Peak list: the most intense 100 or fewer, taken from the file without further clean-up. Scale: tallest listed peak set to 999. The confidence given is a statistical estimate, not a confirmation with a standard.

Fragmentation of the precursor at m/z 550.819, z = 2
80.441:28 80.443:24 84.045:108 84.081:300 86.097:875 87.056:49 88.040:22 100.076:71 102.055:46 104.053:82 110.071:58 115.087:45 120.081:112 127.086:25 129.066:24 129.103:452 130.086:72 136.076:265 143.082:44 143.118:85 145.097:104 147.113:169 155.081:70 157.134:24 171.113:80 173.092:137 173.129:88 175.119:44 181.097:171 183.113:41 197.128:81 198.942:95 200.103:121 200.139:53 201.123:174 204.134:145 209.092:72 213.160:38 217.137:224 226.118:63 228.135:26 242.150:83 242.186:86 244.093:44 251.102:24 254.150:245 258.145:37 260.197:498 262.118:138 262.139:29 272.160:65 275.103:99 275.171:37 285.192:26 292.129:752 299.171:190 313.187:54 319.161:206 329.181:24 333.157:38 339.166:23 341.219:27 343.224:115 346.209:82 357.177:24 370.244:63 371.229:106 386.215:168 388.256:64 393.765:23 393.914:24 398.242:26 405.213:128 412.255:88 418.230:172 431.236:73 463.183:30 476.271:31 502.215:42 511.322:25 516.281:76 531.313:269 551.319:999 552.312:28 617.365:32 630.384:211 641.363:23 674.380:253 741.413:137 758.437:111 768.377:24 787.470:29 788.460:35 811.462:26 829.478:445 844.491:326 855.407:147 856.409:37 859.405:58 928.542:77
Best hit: ATVAQVLVDGK, very high, 99%
Modifications: none | Formula: C48H85N13O16 | Calculated mass: 1099.6237 Da | Explained intensity: 39% | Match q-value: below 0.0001 | Protein match: Ubiquitin-like domain-containing protein (FUT82_09645, A0A0B7GT12) | Position in protein: 36-46 | Observed mass: 1099.623 Da
Peak identities:
147.11	y1
204.13	y2
319.16	y3
418.23	y4
531.31	y5
630.38	y6
758.44	y7
829.48	y8
928.54	y9
173.09	b2
272.16	b3
129.10	y1-18
130.09	y1-17
741.41	y7-17
811.46	y8-18
155.08	b2-18
254.15	b3-18
145.10	a2
299.17	internal VAQ
341.22	internal QVL
398.24	internal VAQV
412.26	internal AQVL
84.05	Imm-Q-17
84.08	Imm-K-17
86.10	Imm-L/I
88.04	Imm-D
Apparently also in the isolation window: AAIGLGSALAQK (2+), giving b2 143.08, y2 275.17, b4 313.19, y3 346.21, y6 617.37, b8 641.36, y7 674.38, y8 787.47, y9 844.49

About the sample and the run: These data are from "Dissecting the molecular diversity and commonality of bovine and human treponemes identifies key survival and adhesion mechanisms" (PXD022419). The sample: organism: Treponema phagedenis; material: cell pellet. Protease used: trypsin. Measured on Q Exactive.